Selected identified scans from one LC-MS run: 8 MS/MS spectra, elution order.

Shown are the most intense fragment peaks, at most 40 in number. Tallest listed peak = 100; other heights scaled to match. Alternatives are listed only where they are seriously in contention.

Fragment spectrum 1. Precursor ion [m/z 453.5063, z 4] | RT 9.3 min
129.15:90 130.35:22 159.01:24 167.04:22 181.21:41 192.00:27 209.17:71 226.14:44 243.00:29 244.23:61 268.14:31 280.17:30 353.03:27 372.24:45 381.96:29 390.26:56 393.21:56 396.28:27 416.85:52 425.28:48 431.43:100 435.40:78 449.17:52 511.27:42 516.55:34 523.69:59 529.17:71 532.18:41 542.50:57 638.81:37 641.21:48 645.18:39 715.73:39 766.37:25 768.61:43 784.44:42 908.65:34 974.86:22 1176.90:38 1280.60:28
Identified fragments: 129.15 y(1)-H2O | 181.21 a(2) | 209.17 b(2) | 244.23 y(2) | 280.17 b(3) | 372.24 y(3) | 425.28 b(8)(2+) | 449.17 precursor-H2O(4+) | 523.69 b(10)(2+) or b(14)(3+) | 766.37 y(6) or y(13)(2+) | 784.44 b(14)(2+)
ID: AHAGIRENPVHEKKPK (confidence 0.90)
Molecular formula: C79H131N27O22; Bond coverage: 5 of 15; Order taken from the database: A1-H2, G4-N8, P9-K13, P15-K16

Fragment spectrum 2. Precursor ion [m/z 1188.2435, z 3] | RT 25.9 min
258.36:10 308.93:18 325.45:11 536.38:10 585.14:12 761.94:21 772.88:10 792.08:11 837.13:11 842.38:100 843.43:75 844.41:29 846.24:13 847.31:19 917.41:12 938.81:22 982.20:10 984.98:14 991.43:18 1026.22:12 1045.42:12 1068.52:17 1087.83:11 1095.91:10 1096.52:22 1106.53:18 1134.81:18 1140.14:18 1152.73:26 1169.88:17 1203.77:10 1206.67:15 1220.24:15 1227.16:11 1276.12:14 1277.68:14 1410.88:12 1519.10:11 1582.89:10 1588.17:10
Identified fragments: 792.08 y(15)(2+) | 982.20 b(21)-H2O(2+) | 991.43 b(21)(2+) | 1026.22 b(32)(3+) | 1134.81 b(24)-H2O(2+) | 1206.67 y(11) | 1277.68 y(12) | 1519.10 y(31)(2+) | 1582.89 y(15) | 1588.17 b(33)(2+)
ID: NRNAAYGQGGGPDGNPLGGVQPHAAPGNESHPVLEK (confidence 0.90)
Molecular formula: C151H232N50O51; Bond coverage: 6 of 35; Organism: Xenopus laevis; Order taken from the database: N1-A5, Y6-Q21, P22-A24, P26-P32, L34-K36

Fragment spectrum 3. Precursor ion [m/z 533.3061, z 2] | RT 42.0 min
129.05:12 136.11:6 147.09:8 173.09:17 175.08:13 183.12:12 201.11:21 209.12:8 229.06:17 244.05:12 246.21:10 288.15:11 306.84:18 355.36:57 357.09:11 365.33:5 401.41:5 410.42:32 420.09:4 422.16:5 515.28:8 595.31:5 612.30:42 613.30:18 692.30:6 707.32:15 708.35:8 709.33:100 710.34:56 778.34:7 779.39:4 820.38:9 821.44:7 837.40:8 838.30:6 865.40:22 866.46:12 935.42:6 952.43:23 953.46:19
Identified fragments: 175.08 y(1) | 201.11 a(2) | 229.06 b(2) | 288.15 y(2) | 306.84 y(5)(2+) | 355.36 y(6)(2+) | 357.09 b(3) | 401.41 y(3) | 515.28 y(4) | 595.31 y(5)-NH3 | 612.30 y(5) | 613.30 y(5) M+1 | 692.30 y(6)-NH3 | 709.33 y(6) | 710.34 y(6) M+1 | 778.34 b(7) | 779.39 b(7) M+1 | 820.38 y(7)-NH3 | 837.40 y(7) | 838.30 y(7) M+1 | 935.42 y(8)-NH3 | 952.43 y(8)
ID: LDQPPNLLR (confidence 0.99)
Molecular formula: C47H80N14O14; Bond coverage: 8 of 8; Order taken from the database: none

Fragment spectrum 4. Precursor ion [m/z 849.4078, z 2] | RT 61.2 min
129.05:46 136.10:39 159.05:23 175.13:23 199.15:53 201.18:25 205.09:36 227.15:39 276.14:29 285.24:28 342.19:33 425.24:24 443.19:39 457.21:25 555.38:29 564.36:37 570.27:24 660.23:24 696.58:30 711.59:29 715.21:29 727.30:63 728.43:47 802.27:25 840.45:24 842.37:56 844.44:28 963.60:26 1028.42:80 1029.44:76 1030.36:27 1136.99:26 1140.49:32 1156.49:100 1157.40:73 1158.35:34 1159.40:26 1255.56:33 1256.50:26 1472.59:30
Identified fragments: 136.10 imm(Y) | 159.05 imm(W) | 175.13 y(1) | 199.15 a(2) | 227.15 b(2) | 276.14 y(2) | 342.19 b(3) | 425.24 b(4)-H2O | 443.19 b(4) | 564.36 y(5) | 727.30 y(6) | 840.45 precursor-H2O(2+) | 842.37 y(7) | 1028.42 y(8) | 1156.49 y(9) | 1157.40 y(9) M+1 | 1255.56 y(10) | 1256.50 y(10) M+1
ID: LLDTVQWDYSSNTR (confidence 0.99)
Molecular formula: C74H112N20O26; Bond coverage: 10 of 13; Order taken from the database: S10-N12

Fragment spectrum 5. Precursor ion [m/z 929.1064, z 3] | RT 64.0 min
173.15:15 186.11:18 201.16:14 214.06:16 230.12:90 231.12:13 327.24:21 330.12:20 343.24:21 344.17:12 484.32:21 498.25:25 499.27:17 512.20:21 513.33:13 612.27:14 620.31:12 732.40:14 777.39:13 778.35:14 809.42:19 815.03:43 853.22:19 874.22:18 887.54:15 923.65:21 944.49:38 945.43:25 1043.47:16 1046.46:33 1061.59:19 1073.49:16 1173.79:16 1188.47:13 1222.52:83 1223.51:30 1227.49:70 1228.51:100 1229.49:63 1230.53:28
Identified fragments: 201.16 y(2)-NH3 | 230.12 b(2) | 343.24 b(3) | 778.35 y(8) | 815.03 y(22)(3+) | 874.22 y(15)(2+) | 923.65 y(16)(2+) | 1043.47 y(10) | 1073.49 y(19)(2+) | 1173.79 y(21)(2+) | 1188.47 b(21)-H2O(2+) | 1222.52 y(22)(2+)
ID: TQLPSNNNAVYETYFHQLESGSSAK (confidence 0.90)
Molecular formula: C121H181N33O43; Bond coverage: 8 of 24; Organism: Xenopus laevis; Order taken from the database: T1-Q2, S5-N6, N7-A9, Y11-F15, H16-Q17, L18-K25

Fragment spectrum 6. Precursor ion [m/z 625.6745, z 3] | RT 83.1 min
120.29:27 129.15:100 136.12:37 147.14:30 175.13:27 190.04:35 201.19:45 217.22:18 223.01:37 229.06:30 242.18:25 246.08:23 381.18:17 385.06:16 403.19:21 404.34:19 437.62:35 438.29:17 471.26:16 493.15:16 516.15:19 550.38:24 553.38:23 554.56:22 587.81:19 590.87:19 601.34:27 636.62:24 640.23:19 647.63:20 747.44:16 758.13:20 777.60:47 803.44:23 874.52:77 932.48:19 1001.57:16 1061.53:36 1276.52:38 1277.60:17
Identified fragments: 120.29 imm(F) | 129.15 y(1)-H2O | 147.14 y(1) | 201.19 a(2) | 229.06 b(2) | 246.08 y(2) | 437.62 y(7)(2+) | 471.26 b(4) | 777.60 y(6) | 874.52 y(7) | 1001.57 b(9) | 1276.52 y(11) | 1277.60 y(11) M+1
ID: LDELKPFSAPTWMIVK (confidence 0.90)
Molecular formula: C89H139N19O23S; Bond coverage: 7 of 15; Organism: Xenopus laevis; Order taken from the database: L1-D2, E3-L4, P6-A9, T11-I14

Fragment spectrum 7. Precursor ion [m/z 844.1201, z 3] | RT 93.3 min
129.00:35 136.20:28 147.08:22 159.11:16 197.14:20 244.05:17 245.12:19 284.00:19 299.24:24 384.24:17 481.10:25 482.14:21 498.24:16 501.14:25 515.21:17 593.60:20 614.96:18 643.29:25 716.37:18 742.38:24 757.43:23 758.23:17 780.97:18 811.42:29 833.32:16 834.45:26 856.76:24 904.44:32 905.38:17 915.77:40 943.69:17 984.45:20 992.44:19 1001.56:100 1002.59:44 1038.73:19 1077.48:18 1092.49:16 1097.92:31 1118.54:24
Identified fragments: 129.00 y(1)-H2O | 147.08 y(1) | 197.14 b(2)-H2O | 614.96 y(11)(2+) | 716.37 b(6) | 757.43 y(14)(2+) | 833.32 y(7) | 904.44 y(8) | 905.38 y(8) M+1 | 984.45 y(9)-NH3 | 1001.56 y(9) | 1002.59 y(9) M+1 | 1077.48 b(20)-H2O(2+) | 1118.54 b(10)
ID: ITFPKEGDETPSNIPADIVFVLK (confidence 0.90)
Molecular formula: C117H184N26O36; Bond coverage: 8 of 22; Organism: Xenopus laevis; Order taken from the database: I1-E6, G7-E9, P11-S12, N13-I14, D17-L22

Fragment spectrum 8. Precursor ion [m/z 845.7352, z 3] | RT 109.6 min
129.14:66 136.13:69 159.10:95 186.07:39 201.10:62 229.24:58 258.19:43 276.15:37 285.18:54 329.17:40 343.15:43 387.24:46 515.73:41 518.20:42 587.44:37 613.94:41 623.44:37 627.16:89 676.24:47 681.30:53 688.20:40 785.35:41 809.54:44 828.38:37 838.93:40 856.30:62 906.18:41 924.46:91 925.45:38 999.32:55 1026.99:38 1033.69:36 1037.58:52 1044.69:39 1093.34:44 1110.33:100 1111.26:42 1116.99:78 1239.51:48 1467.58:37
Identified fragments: 129.14 y(1)-H2O | 136.13 imm(Y) | 159.10 imm(W) | 186.07 b(2) | 276.15 y(2) | 285.18 b(3) | 518.20 y(4) | 627.16 b(6) | 681.30 y(5) | 809.54 y(6) | 856.30 b(8) | 924.46 y(7) | 925.45 y(7) M+1 | 1110.33 y(8) | 1111.26 y(8) M+1 | 1239.51 y(9) | 1467.58 y(11)
ID: NAVQDVNDVLDLEWDQYLEEK (confidence 0.99)
Molecular formula: C111H167N27O41; Bond coverage: 12 of 20; Order taken from the database: N1-A2, Q4-V6, N7-D8, V9-L10, D11-L12, L18-E19, E20-K21

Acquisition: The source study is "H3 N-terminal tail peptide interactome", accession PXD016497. The sample under study is from Xenopus laevis. Protein digestion was performed with trypsin. Precursors were fragmented using HCD; instrument: Orbitrap Fusion. Low-resolution MS/MS; allow 0.5 m/z on fragment masses.